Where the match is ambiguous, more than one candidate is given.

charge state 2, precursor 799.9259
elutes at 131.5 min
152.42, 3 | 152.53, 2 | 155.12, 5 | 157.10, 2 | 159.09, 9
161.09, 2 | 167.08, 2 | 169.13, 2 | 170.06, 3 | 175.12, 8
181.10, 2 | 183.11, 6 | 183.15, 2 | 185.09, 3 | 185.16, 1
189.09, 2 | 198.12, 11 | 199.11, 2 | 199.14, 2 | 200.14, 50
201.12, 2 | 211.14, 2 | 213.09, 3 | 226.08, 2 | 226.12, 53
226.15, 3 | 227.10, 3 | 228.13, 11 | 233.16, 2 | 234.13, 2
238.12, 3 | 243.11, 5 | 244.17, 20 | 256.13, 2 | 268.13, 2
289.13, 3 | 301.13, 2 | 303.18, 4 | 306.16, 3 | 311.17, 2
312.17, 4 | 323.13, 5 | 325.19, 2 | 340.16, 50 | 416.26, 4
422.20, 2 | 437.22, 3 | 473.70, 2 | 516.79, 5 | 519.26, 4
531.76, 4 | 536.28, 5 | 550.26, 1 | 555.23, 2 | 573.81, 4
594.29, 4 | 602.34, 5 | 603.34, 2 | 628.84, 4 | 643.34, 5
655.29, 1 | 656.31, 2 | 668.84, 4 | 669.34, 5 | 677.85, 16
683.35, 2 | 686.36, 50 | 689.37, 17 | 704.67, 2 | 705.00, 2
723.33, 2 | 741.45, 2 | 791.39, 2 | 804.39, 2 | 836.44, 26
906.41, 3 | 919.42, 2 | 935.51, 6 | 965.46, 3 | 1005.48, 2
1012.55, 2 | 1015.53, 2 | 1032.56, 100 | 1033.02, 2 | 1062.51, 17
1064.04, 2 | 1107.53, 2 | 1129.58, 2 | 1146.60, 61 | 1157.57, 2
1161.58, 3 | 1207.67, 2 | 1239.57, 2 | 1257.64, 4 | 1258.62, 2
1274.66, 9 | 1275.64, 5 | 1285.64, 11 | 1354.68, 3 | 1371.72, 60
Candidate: NIPQNPVFSWIQR (99%)
Calculated monoisotopic mass: 1597.8365 Da | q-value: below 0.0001 | Protein match: Phosphoribosylformylglycinamidine cyclo-ligase (purM, O66968)
Fragment ions:
159.09: immonium W
175.12: y1+
183.15: internal-IP-CO
198.12: internal-PQ-CO
200.14: a2+
211.14: internal-IP
226.12: internal-PQ
228.13: b2+
243.11: internal-QN
303.18: y2+
311.17: internal-NPV
325.19: b3+
340.16: internal-PQN
416.26: y3+
437.22: internal-PQNP
516.79: y8++
536.28: internal-PQNPV
550.26: b5-NH3+
573.81: y9++
602.34: y4+
628.84: y10-H2O++
677.85: y11-NH3++
683.35: internal-PQNPVF
686.36: y11++
689.37: y5+
836.44: y6+
935.51: y7+
1015.53: y8-NH3+
1032.56: y8+
1129.58: y9-NH3+
1146.60: y9+
1257.64: y10-NH3+
1274.66: y10+
1354.68: y11-NH3+
1371.72: y11+
Likely co-fragmented peptide: WFNTNYHYLVPELEGENFK/3 at m/z 800.71, with y5+ 594.29, y6+ 723.33, y8+ 965.46, y9+ 1062.51, y10+ 1161.58

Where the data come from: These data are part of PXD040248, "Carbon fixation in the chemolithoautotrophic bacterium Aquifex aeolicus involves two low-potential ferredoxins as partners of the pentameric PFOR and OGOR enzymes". Biological source: Aquifex aeolicus. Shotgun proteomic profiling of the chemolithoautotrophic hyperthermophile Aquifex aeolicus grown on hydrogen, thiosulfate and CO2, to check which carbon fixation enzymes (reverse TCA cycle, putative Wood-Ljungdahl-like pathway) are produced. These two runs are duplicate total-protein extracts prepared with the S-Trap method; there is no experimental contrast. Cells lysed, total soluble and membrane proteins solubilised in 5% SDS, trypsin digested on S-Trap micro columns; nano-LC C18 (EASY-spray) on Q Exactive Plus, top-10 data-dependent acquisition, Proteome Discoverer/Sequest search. Experimental condition: strain: VF5; material: cells; medium: SME mineral medium with H2/CO2 and thiosulfate; time: late exponential phase; extract: soluble fraction. The peptides result from digestion with trypsin. Fragmented by HCD.